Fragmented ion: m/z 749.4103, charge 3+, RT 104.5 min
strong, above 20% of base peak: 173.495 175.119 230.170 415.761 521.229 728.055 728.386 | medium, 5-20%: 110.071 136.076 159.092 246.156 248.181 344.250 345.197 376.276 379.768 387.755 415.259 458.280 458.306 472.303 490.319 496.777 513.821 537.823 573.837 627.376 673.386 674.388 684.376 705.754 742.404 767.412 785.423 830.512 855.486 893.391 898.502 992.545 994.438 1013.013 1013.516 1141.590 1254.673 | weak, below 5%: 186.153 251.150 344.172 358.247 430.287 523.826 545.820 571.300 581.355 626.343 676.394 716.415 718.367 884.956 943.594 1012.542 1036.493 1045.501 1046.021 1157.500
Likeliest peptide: (+229.16)-DLPETLNELHLDHNK(+229.16)
Certainty: confident
Other contenders: none
Calculated mass: 2245.2108 Da
Mass error: -0.8 ppm
Share of listed intensity explained: 30%
Bond coverage: 13 of 14
Precursor neutral mass: 2245.209 Da
Residues the ladder does not order: P3-E4
Annotated peaks:
110.071  immonium H
230.170  whole tag
345.197  b(1)
376.276  y(1)
430.287  a(2)
458.280  b(2)
490.319  y(2)
496.777  y(6)++
627.376  y(3)
684.376  b(4)
742.404  y(4)
767.412  b(5)-H2O
785.423  b(5)
855.486  y(5)
898.502  b(6)
992.545  y(6)
1012.542  b(7)
1141.590  b(8)
1254.673  b(9)
Likely also present: (+229.16)-K(+229.16)GADIM(+15.99)YTGTVDC(+57.02)WR (3+, m/z 749.71): y(1) 175.119, y(3) 521.229, b(4) 830.512, y(7) 893.391, b(5) 943.594, y(8) 994.438, y(9) 1157.500

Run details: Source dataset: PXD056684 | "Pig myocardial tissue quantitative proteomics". The material is from Sus scrofa domesticus. The sample: strain: Large White; material: myocardial tissue. Enzyme: trypsin. MS instrument: Orbitrap Fusion | fragmentation: HCD.